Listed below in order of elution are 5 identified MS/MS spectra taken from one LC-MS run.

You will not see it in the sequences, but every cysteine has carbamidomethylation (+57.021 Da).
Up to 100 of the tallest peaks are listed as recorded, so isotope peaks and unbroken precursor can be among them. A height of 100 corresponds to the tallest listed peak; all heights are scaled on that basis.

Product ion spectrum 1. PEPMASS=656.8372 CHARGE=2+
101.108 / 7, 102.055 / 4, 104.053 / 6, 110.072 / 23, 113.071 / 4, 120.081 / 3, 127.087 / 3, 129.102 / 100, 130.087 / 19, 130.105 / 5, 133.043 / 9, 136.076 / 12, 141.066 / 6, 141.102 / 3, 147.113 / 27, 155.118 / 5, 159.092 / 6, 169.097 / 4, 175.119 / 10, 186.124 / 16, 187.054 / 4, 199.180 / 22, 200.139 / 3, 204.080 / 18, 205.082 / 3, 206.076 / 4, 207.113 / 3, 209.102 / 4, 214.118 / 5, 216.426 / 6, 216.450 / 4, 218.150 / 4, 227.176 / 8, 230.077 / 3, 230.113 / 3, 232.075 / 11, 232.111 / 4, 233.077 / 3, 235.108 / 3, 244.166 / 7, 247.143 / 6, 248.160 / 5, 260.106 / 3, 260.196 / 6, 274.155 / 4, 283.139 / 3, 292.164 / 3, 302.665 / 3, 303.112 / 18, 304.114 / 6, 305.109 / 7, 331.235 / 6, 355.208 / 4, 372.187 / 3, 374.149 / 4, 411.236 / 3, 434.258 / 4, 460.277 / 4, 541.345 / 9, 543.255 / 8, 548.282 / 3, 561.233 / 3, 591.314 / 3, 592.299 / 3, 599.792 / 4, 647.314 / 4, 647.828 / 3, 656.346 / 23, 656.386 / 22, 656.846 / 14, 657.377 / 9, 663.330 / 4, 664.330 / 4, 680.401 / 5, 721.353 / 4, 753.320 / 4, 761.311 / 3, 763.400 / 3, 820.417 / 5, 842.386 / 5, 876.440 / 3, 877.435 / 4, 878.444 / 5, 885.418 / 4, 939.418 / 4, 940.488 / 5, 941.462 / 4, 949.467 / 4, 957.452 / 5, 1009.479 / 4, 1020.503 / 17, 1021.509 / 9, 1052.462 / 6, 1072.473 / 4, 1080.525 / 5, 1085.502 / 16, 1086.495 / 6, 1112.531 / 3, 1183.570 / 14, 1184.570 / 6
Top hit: KYAETQMEAIK with an M+1 precursor
Estimated probability: 0.99
Not ruled out: none
Modified residues: none; Calculated mass: 1310.6540 Da; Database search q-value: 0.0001; Protein match: Endoplasmic reticulum transmembrane protein (EmuJ_000353300, A0A068Y220)
Assignments: a1 (101.11), immonium E (102.06), immonium M (104.05), y1-H2O (129.10), y1-NH3 (130.09), y1-H2O M+1 (130.11), immonium Y (136.08), y1 (147.11), y2 (260.20), b2-H2O (274.16), b2 (292.16), y3 (331.24), y4 (460.28), y5 (591.31), y10²⁺ (592.30), p-NH3²⁺ (647.83), b6 (721.35), y7 (820.42), y8 (949.47), y9 (1020.50), y9 M+1 (1021.51), b9 (1052.46), y10 (1183.57), y10 M+1 (1184.57)

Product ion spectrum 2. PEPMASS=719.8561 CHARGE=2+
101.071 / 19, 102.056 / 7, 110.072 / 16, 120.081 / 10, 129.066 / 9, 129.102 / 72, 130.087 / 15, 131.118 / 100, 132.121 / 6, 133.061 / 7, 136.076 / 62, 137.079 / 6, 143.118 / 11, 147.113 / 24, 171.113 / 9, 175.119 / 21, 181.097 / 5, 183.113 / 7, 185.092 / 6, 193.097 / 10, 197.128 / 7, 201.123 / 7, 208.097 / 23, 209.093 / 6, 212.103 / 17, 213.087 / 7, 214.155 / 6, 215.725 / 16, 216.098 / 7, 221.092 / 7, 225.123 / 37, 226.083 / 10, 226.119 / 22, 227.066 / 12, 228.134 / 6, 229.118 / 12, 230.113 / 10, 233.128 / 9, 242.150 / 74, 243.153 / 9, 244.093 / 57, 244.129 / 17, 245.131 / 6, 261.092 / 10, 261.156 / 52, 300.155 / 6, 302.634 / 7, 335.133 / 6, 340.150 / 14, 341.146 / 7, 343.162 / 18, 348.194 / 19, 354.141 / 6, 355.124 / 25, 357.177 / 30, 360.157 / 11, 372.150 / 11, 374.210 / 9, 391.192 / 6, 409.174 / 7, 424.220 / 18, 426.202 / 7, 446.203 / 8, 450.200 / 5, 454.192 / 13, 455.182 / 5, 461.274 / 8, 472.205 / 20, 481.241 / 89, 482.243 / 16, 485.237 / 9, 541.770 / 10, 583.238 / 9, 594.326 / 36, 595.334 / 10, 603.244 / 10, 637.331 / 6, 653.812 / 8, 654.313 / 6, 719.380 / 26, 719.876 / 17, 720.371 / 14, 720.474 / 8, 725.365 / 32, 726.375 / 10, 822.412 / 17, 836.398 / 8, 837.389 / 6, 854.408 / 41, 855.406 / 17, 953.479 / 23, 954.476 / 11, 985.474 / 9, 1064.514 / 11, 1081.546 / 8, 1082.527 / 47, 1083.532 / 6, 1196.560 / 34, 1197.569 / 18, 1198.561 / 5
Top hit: LQDQVEMIGYNK with an M+1 precursor
Estimated probability: 0.99
Not ruled out: none
Modified residues: none; Calculated mass: 1436.6970 Da; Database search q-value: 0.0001; Protein match: Elongation factor Tu (EmuJ_000102600, A0A087VY79)
Assignments: immonium Q (101.07), immonium E (102.06), y1-H2O (129.10), y1-NH3 (130.09), immonium Y (136.08), immonium Y M+1 (137.08), internal IG-CO (143.12), y1 (147.11), internal IG (171.11), internal GY-CO (193.10), internal VE-CO (201.12), a2 (214.16), internal QD-CO (216.10), internal GY (221.09), b2-NH3 (225.12), internal QV (228.13), internal VE (229.12), b2 (242.15), b2 M+1 (243.15), internal QD (244.09), y2-NH3 (244.13), internal MI (245.13), internal EM (261.09), y2 (261.16), internal GYN (335.13), b3-NH3 (340.15), internal DQV (343.16), b3 (357.18), internal VEM (360.16), internal QDQ (372.15), y3 (424.22), internal DQVE (472.21), y4 (481.24), y4 M+1 (482.24), b4 (485.24), y5 (594.33), y5 M+1 (595.33), y11-H2O²⁺ (653.81), y11-H2O²⁺ M+1 (654.31), y6 (725.37), y6 M+1 (726.38), y7-H2O (836.40), y7-NH3 (837.39), y7 (854.41), y7 M+1 (855.41), y8 (953.48), y8 M+1 (954.48), y9-NH3 (1064.51), y9 (1081.55), y10 (1196.56), y10 M+1 (1197.57)

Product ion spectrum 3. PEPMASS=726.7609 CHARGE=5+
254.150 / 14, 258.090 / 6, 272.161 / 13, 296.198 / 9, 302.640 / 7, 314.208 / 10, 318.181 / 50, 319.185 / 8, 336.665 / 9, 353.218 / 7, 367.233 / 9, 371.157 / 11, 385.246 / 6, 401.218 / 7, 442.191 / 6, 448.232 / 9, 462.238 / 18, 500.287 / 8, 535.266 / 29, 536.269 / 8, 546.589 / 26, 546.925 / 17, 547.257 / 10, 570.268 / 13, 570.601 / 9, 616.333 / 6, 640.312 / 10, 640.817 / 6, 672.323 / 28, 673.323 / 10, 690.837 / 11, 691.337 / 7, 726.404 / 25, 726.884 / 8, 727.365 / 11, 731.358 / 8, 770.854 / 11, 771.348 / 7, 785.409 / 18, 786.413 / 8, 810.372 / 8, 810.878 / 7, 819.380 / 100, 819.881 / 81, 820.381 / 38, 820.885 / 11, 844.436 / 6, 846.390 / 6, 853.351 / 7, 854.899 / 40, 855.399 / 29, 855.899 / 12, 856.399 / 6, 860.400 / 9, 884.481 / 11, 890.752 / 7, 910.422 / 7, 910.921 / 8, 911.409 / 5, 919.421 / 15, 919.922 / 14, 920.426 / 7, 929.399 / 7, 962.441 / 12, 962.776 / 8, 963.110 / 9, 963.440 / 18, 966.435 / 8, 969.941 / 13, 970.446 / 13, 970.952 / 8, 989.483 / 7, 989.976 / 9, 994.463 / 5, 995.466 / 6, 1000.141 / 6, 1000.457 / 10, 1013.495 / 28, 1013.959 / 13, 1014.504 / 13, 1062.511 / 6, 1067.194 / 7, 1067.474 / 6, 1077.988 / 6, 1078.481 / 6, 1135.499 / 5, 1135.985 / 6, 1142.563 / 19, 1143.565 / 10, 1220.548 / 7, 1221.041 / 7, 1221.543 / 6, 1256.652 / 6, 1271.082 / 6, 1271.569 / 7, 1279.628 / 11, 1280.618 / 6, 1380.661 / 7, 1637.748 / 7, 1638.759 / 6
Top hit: VFALSLLTDKTGLDESTEAPCTHEEVLHSAAMR with an M+1 precursor
Estimated probability: 0.99
Not ruled out: none
Modified residues: only the fixed ones; Calculated mass: 3627.7549 Da; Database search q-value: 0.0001; Protein match: Purine nucleoside phosphorylase (A0A068Y2G1)
Assignments: internal ALS-H2O (254.15), internal PC (258.09), internal ALS (272.16), internal LSL-H2O (296.20), internal LSL (314.21), b3 (318.18), b3 M+1 (319.19), y6²⁺ (336.67), internal ALSL (385.25), y4 (448.23), b5-H2O (500.29), y5 (535.27), y5 M+1 (536.27), y14³⁺ (546.59), y14³⁺ M+1 (546.93), y14³⁺ M+2 (547.26), y15³⁺ (570.27), y15³⁺ M+1 (570.60), y11²⁺ (640.31), y11²⁺ M+1 (640.82), y6 (672.32), y6 M+1 (673.32), y12²⁺ (690.84), y12²⁺ M+1 (691.34), y13²⁺ (770.85), y7 (785.41), y7 M+1 (786.41), y14-H2O²⁺ (810.37), y14-H2O²⁺ M+1 (810.88), y14²⁺ (819.38), y14²⁺ M+1 (819.88), y14²⁺ M+2 (820.38), y14²⁺ M+3 (820.89), y15-NH3²⁺ (846.39), y15²⁺ (854.90), y15²⁺ M+1 (855.40), y15²⁺ M+2 (855.90), y15²⁺ M+3 (856.40), y8 (884.48), y16-H2O²⁺ (910.42), y16-H2O²⁺ M+1 (910.92), y16²⁺ (919.42), y16²⁺ M+1 (919.92), y16²⁺ M+2 (920.43), y26³⁺ (962.44), y26³⁺ M+1 (962.78), y26³⁺ M+2 (963.11), y26³⁺ M+3 (963.44), y17²⁺ (969.94), y17²⁺ M+1 (970.45), y17²⁺ M+2 (970.95), y27³⁺ (1000.14), y19²⁺ (1077.99), y19²⁺ M+1 (1078.48), y20²⁺ (1135.50), y10 (1142.56), y10 M+1 (1143.57), y22²⁺ (1220.55), y22²⁺ M+1 (1221.04), y22²⁺ M+2 (1221.54), y23²⁺ (1271.08), y11 (1279.63), y12 (1380.66), y14 (1637.75), y14 M+1 (1638.76)

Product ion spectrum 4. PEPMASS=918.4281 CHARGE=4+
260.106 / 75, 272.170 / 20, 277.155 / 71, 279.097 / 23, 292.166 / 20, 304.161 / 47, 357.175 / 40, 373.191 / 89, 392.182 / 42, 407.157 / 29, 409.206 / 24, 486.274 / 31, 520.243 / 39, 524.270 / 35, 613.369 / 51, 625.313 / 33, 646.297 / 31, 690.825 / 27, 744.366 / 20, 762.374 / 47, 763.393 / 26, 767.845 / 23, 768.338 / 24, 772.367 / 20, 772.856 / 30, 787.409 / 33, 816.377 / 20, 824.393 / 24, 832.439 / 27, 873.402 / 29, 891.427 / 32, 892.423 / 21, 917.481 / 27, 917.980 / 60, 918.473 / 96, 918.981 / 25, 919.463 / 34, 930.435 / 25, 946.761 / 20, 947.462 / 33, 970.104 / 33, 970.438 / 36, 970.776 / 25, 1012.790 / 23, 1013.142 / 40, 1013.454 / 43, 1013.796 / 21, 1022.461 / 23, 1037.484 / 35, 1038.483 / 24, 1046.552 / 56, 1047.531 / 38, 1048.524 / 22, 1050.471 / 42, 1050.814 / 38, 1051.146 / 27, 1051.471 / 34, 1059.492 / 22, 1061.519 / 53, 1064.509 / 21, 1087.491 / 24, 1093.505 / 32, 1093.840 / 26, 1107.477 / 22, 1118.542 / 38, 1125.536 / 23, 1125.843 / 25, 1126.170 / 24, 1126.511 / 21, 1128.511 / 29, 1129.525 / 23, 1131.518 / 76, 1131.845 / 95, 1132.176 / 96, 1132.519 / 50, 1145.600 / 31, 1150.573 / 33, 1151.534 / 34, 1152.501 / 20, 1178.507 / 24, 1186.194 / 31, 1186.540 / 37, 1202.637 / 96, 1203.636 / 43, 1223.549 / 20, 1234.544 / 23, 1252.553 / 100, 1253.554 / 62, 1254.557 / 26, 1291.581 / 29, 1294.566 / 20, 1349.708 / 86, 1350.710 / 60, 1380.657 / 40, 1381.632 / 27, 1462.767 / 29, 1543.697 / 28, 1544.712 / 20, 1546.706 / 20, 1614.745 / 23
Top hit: LYDQLQAYRDQTAEDLMAYKTEMEHTFETK with an M+2 precursor
Estimated probability: 0.90
Not ruled out: LYDQLQ(+0.98)AYRDQTAEDLMAYKTEMEHTFETK with an M+1 precursor 0.05
Modified residues: none; Calculated mass: 3667.6811 Da; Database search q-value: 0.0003; Protein match: Lamin dm0 (EmuJ_000973500, A0A068YB74)
Assignments, taking the likeliest candidate: b2 (277.16), y5-H2O²⁺ (304.16), internal DQL (357.18), b3 (392.18), internal YDQ (407.16), b4 (520.24), y4 (524.27), y5 (625.31), y11²⁺ (690.83), b6-NH3 (744.37), y6 (762.37), y12²⁺ (772.37), y14²⁺ (873.40), y7 (891.43), y7 M+1 (892.42), y24³⁺ (970.10), y24³⁺ M+1 (970.44), y24³⁺ M+2 (970.78), y25³⁺ (1012.79), y8 (1022.46), y26³⁺ (1050.47), y26³⁺ M+1 (1050.81), y26³⁺ M+2 (1051.15), y26³⁺ M+3 (1051.47), y18²⁺ (1087.49), y28³⁺ (1131.52), y28³⁺ M+1 (1131.85), y28³⁺ M+2 (1132.18), y28³⁺ M+3 (1132.52), y10-H2O (1234.54), y10 (1252.55), y10 M+1 (1253.55), y10 M+2 (1254.56), y11 (1380.66), y12 (1543.70), y12 M+1 (1544.71), y13 (1614.75)

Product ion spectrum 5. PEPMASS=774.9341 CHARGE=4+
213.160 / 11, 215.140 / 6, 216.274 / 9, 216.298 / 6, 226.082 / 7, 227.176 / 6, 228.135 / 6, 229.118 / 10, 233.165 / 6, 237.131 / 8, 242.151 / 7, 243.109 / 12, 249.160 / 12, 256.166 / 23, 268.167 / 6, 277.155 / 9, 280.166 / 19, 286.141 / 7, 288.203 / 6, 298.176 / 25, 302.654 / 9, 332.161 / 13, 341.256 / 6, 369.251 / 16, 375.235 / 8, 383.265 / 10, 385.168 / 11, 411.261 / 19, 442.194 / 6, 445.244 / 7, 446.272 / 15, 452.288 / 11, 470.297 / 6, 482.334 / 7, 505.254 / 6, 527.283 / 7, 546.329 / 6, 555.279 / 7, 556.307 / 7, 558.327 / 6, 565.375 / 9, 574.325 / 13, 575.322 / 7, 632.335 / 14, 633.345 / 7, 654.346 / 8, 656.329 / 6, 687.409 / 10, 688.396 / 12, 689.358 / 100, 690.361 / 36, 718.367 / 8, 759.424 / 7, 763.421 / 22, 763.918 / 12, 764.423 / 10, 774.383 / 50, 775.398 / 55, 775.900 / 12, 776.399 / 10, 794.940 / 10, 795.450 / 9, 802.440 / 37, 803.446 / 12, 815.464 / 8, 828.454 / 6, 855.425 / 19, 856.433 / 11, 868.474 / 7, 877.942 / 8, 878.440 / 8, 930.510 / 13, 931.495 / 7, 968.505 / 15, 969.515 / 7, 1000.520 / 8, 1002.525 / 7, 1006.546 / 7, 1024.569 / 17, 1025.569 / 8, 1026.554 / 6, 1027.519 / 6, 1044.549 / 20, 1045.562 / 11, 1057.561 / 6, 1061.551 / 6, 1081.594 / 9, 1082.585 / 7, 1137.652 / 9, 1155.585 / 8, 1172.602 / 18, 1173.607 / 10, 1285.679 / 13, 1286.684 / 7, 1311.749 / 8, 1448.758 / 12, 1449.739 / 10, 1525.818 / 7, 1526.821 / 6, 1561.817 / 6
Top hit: IAALLTPTADGLVPTVIYLQNQIGGEASLR with an M+2 precursor
Estimated probability: 0.99
Not ruled out: none
Modified residues: none; Calculated mass: 3093.7074 Da; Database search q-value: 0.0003; Protein match: Alveolar soft part sarcoma chromosome (EmuJ_001106000, A0A068YEU1)
Assignments: internal IGG (228.14), b3 (256.17), internal VPT-H2O (280.17), internal DGL (286.14), y2 (288.20), internal VPT (298.18), a4 (341.26), b4 (369.25), y3 (375.24), internal LVPT (411.26), internal PTADG (442.19), y4 (446.27), b5 (482.33), internal PTADGL (555.28), b6-H2O (565.38), internal PTVIY (574.33), y6 (632.34), internal PTVIYL (687.41), y7 (689.36), y7 M+1 (690.36), y8 (802.44), y8 M+1 (803.45), y9 (930.51), b11 (1024.57), b11 M+1 (1025.57), y10-NH3 (1027.52), y10 (1044.55), b12 (1137.65), y11-NH3 (1155.59), y11 (1172.60), y11 M+1 (1173.61), y12 (1285.68), y12 M+1 (1286.68), y13 (1448.76)

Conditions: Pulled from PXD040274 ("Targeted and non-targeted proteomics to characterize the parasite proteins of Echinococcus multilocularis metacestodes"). Taxon: Echinococcus multilocularis. Sample details: material: metacestode vesicle tissue; method: nanoLC C18, Q Exactive, data-dependent label-free. Enzymatic digestion was performed using trypsin. Precursors were fragmented using HCD.